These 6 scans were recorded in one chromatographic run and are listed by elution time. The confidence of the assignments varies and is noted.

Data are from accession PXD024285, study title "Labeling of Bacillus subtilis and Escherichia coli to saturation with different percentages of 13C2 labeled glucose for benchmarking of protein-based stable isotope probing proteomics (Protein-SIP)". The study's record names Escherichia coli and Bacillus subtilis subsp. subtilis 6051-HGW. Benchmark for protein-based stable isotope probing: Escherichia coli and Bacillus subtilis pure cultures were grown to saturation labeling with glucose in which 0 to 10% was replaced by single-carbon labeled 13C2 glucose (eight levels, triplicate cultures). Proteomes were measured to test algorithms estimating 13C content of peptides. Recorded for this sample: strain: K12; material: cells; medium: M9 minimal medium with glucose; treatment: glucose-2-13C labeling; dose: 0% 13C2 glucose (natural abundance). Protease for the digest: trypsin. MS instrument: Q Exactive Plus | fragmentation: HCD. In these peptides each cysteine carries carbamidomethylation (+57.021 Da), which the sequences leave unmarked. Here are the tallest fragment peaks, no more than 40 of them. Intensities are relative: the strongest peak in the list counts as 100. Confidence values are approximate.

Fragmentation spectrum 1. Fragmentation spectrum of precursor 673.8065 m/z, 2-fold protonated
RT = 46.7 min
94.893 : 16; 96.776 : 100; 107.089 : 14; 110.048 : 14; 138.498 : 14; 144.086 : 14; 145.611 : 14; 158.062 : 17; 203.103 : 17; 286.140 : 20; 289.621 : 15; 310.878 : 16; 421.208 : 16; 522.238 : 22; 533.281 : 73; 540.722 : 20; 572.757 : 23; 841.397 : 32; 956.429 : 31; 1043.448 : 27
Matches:
- TTTSN(deam)GHNPFRN (prob. 90%)
Bond coverage: 5 of 11
Order not fixed by the main ion series: G6-N8, P9-N12
Identified fragments: 533.281 [y4] | 841.397 [y7] | 421.208 [y7^2] | 956.429 [y8] | 1043.448 [y9] | 522.238 [y9^2] | 572.757 [y10^2] | 203.103 [b2] | 286.140 [b3-H2O]

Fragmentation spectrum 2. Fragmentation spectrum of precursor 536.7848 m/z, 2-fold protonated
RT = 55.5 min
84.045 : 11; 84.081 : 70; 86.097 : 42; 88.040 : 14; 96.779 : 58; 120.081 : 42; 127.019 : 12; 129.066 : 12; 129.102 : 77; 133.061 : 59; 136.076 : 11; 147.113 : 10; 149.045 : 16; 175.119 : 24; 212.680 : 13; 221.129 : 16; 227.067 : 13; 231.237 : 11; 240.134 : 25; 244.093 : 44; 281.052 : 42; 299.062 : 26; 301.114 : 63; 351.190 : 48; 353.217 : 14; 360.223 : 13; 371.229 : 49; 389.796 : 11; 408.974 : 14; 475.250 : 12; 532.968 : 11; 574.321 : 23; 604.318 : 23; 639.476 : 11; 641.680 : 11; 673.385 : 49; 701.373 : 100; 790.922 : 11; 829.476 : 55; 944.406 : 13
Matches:
- DQGVVVN(deam)NVK (prob. 95%)
Bond coverage: 7 of 9
Order not fixed by the main ion series: D1-Q2, N8-V9
Identified fragments: 147.113 [y1] | 360.223 [y3] | 475.250 [y4] | 574.321 [y5] | 673.385 [y6] | 829.476 [y8] | 244.093 [b2] | 301.114 [b3] | 129.102 [y1-H2O] | 227.067 [b2-NH3] | 88.040 [a1] | 84.045 [imm(Q-NH3)] | 84.081 [imm(K-NH3)]

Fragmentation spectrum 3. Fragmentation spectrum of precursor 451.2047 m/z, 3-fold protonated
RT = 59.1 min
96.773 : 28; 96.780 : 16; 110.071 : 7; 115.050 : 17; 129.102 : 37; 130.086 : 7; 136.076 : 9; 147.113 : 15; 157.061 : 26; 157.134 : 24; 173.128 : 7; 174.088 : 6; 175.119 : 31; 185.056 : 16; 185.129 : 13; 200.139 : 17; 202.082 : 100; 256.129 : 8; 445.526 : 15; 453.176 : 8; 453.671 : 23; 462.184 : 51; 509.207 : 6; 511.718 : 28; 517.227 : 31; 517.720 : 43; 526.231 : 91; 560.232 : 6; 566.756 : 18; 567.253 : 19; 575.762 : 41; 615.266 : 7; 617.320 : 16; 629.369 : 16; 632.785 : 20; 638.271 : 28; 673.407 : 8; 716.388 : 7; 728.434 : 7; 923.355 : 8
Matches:
- SNVPALEACPQK and a calcium ion in place of two protons (+37.947 Da), position not fixed by the fragments (prob. 40%)
- something unlisted (prob. 60%)
Identified fragments: 147.113 [y1] | 526.231 [y9^2] | 575.762 [y10^2] | 632.785 [y11^2] | 202.082 [b2] | 129.102 [y1-H2O] | 130.086 [y1-NH3] | 517.227 [y9-H2O^2] | 517.720 [y9-NH3^2] | 566.756 [y10-H2O^2] | 567.253 [y10-NH3^2] | 185.056 [b2-NH3] | 174.088 [a2] | 445.526 [p-NH3^3] | 157.134 [int(AL-CO)] | 185.129 [int(AL)]

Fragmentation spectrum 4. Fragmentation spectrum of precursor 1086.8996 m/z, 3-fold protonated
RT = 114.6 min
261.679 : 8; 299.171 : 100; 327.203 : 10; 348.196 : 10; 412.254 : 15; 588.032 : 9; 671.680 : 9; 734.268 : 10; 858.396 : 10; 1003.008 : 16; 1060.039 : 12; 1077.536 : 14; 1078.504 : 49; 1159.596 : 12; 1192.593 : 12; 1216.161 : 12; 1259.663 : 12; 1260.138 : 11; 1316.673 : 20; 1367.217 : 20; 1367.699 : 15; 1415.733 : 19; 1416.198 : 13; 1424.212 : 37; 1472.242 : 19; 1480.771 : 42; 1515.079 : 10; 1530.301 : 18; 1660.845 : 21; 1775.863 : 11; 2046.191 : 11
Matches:
- AQVINTNSLSLITQNNINKN(deam)QSALSSSIER (prob. 75%)
- AQVINTNSLSLITQN(deam)NINKNQSALSSSIER (prob. 5%)
- something unlisted (prob. 20%)
Localization is not certain.
Identified fragments (best match): 1077.536 [y10] | 1192.593 [y11] | 1775.863 [y16] | 1003.008 [y18^2] | 1159.596 [y21^2] | 1216.161 [y22^2] | 1259.663 [y23^2] | 1316.673 [y24^2] | 1367.217 [y25^2] | 1424.212 [y26^2] | 1480.771 [y27^2] | 1530.301 [y28^2] | 299.171 [b3] | 412.254 [b4] | 1415.733 [y26-NH3^2] | 1472.242 [y27-NH3^2] | 327.203 [int(VIN)]

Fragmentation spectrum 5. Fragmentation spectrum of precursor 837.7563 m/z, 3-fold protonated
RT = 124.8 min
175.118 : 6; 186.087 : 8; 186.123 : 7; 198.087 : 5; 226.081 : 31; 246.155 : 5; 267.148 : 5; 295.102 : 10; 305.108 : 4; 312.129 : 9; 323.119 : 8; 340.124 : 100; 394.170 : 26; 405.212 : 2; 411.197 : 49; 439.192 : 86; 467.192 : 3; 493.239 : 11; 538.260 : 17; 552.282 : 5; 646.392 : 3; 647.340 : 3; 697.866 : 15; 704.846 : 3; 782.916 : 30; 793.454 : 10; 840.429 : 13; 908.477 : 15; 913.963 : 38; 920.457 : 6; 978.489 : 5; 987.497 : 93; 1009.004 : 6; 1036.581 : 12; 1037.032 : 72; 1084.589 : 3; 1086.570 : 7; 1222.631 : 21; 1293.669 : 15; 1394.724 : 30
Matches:
- GN(-nh3)ANVVFFDGITAGEKDFSTLVAR (prob. 65%)
- GNAN(-nh3)VVFFDGITAGEKDFSTLVAR (prob. 5%)
- something unlisted (prob. 30%)
Localization is not certain.
Identified fragments (best match): 175.118 [y1] | 246.155 [y2] | 646.392 [y6] | 793.454 [y7] | 908.477 [y8] | 1036.581 [y9] | 1222.631 [y11] | 1293.669 [y12] | 647.340 [y12^2] | 1394.724 [y13] | 697.866 [y13^2] | 782.916 [y15^2] | 840.429 [y16^2] | 913.963 [y17^2] | 987.497 [y18^2] | 1037.032 [y19^2] | 1086.570 [y20^2] | 226.081 [b3] | 340.124 [b4] | 439.192 [b5] | 538.260 [b6] | 978.489 [y18-H2O^2] | 198.087 [a3] | 312.129 [a4] | 411.197 [a5] | 186.087 [int(AN)] | 467.192 [int(FFDG)]

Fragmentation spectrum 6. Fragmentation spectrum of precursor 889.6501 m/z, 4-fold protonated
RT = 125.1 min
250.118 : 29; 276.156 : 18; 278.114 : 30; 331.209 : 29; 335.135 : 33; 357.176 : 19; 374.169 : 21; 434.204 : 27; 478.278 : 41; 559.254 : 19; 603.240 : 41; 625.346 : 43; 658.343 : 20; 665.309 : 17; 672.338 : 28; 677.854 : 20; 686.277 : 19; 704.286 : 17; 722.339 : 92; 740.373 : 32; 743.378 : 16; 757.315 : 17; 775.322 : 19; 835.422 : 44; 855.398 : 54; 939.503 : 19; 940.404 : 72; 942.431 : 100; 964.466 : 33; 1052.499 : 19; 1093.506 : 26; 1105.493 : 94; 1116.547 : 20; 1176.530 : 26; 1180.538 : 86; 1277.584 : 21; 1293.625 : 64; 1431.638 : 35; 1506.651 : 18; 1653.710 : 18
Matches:
- NYGVVYDALGYTDMLPEFGGDTAYSDDFFVGR with an M+1 precursor (prob. 99%)
Bond coverage: 17 of 31
Order not fixed by the main ion series: N1-Y2, V5-G10, Y11-D13, M14-L15, P16-E17, G19-D21, V30-R32
Identified fragments: 331.209 [y3] | 478.278 [y4] | 625.346 [y5] | 740.373 [y6] | 855.398 [y7] | 942.431 [y8] | 1105.493 [y9] | 1176.530 [y10] | 1277.584 [y11] | 1506.651 [y14] | 1653.710 [y15] | 940.404 [y17^2] | 278.114 [b2] | 335.135 [b3] | 434.204 [b4] | 1052.499 [b10] | 1431.638 [b13] | 250.118 [a2] | 357.176 [int(DALG)] | 374.169 [int(PEF)] | 603.240 [int(PEFGGD)]